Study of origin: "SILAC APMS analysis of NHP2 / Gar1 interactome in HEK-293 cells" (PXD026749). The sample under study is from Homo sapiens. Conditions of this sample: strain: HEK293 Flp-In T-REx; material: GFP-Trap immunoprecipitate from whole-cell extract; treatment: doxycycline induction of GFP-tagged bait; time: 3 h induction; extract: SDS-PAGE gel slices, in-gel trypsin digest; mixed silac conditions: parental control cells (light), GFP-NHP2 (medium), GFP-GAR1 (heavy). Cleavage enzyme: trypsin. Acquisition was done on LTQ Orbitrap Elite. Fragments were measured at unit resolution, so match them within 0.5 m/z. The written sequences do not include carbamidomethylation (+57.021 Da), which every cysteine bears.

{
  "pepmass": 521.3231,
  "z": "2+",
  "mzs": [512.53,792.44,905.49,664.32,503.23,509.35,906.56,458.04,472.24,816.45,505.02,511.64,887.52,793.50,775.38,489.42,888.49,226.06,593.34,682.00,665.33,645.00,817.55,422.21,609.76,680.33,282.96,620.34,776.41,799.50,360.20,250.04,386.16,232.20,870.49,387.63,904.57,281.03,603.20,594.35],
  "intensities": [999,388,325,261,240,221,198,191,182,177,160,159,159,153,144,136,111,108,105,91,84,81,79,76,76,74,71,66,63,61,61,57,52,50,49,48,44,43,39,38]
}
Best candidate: K[Label:13C(6)15N(2)]LQANGPVAK[Label:13C(6)15N(2)]
P(correct): 0.99
Modified residues: a heavy SILAC label on K1 and a heavy SILAC label on K10; Elemental formula: C33[13C]12H80N10[15N]4O13; Intensity explained: 65%; Taxon: Homo sapiens; Residues the ladder does not order: N5-G6, P7-V8
Fragment matches: {"226.06": "y2", "422.21": "y4", "593.34": "y6", "664.32": "y7", "792.44": "y8", "905.49": "y9", "250.04": "b2", "620.34": "b6", "816.45": "b8", "887.52": "b9", "775.38": "y8-NH3", "232.20": "b2-H2O", "360.20": "b3-H2O", "799.50": "b8-NH3", "870.49": "b9-NH3", "512.53": "p-H2O²⁺", "594.35": "y6 13C", "665.33": "y7 13C", "776.41": "y8-NH3 13C", "793.50": "y8 13C", "817.55": "b8 13C", "906.56": "y9 13C"}